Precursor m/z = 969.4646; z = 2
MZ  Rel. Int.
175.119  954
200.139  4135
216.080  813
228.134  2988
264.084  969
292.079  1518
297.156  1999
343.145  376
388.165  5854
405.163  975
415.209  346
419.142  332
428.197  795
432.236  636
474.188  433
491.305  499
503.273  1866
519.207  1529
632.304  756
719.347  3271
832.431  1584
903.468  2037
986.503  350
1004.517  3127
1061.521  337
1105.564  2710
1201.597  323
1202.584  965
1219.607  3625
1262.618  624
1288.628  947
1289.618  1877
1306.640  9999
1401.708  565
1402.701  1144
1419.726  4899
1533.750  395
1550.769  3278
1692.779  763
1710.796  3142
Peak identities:
175.119	y1
432.236	y3
503.273	y4
719.347	y6
832.431	y7
903.468	y8
1004.517	y9
1105.564	y10
1219.607	y11
1306.640	y12
1419.726	y13
1550.769	y14
1710.796	y15
228.134	b2
388.165	b3
519.207	b4
1692.779	b15
415.209	y3-NH3
986.503	y9-H2O
1201.597	y11-H2O
1202.584	y11-NH3
1289.618	y12-NH3
1401.708	y13-H2O
1402.701	y13-NH3
1533.750	y14-NH3
200.139	a2
264.084	int C[Carbamidomethyl]M-CO
292.079	int C[Carbamidomethyl]M
405.163	int C[Carbamidomethyl]ML
Putative peptide: [Carbamidomethyl]-AVC[Carbamidomethyl]MLSNTTAISEAWAR, probability 0.65
Measured neutral mass: 1936.915 Da

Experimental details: Conditions of this sample: organism: Cuerna striata; material: spermatostyles (pooled from several males); extract: SDS-PAGE gel slice, in-gel tryptic digest; fraction: gel slice 4. Digestion protease: trypsin. Spectra from Orbitrap Fusion Lumos.